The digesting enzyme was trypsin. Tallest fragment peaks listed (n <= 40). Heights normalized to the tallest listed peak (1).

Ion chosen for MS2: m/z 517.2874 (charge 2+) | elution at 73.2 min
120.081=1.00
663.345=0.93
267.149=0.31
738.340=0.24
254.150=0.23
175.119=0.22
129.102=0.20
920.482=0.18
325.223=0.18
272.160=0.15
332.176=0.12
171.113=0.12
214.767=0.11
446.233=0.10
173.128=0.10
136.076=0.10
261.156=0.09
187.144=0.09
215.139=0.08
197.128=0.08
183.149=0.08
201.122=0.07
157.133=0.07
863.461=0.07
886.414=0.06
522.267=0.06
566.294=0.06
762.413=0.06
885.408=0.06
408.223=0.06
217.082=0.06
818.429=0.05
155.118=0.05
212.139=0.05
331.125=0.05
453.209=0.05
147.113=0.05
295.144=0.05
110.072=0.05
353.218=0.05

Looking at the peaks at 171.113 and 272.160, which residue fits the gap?
Here the gap is 101.047, a match for threonine (T) with its residue mass of 101.048.

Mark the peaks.
175.119 y1 +R, 453.209 y3 +YD, 566.294 y4 +I, 663.345 y5 +P, 332.176 y5++, 762.413 y6 +V, 863.461 y7 +T, 920.482 y8 +G, 171.113 b2 +IG, 272.160 b3 +T, 254.150 b3-H2O, 353.218 b4-H2O, 173.128 int. TV-CO, 197.128 int. VP, 201.122 int. TV, 136.076 immonium Y

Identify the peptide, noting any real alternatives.
1) IGTVPIYDR [0.99]

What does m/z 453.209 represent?
m/z 453.209 is identified as y3, representing the last 3 residues (YDR), charge 1+.